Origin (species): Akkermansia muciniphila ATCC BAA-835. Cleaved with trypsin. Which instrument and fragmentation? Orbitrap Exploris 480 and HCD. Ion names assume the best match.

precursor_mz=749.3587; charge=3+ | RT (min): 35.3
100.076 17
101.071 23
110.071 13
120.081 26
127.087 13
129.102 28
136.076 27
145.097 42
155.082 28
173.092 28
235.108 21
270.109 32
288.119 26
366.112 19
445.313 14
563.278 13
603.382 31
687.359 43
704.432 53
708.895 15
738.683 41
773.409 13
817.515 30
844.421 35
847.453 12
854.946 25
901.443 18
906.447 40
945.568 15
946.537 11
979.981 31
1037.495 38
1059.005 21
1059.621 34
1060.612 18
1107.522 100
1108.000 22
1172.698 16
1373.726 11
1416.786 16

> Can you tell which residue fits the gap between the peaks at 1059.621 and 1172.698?
That is a gap of 113.077, so it matches leucine or isoleucine (L/I) (residue mass 113.084).

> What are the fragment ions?
704.432 -> y7 | 145.097 -> a2 | 906.447 -> y16^2+ | 1037.495 -> y18^2+ | 1059.621 -> y10 | 270.109 -> b3-H2O | 603.382 -> y6 | 979.981 -> y17^2+ | 817.515 -> y8 | 129.102 -> y1-H2O | 173.092 -> b2 | 155.082 -> b2-H2O | 136.076 -> immonium Y | 288.119 -> b3 | 120.081 -> immonium F | 854.946 -> y15^2+ | 101.071 -> immonium Q | 366.112 -> DFC internal | 1172.698 -> y11 | 708.895 -> y13^2+ | 945.568 -> y9 | 445.313 -> y4 | 773.409 -> y14^2+

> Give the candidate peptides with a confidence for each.
1. ATDFCYEDELNQLTGTGKLK 99%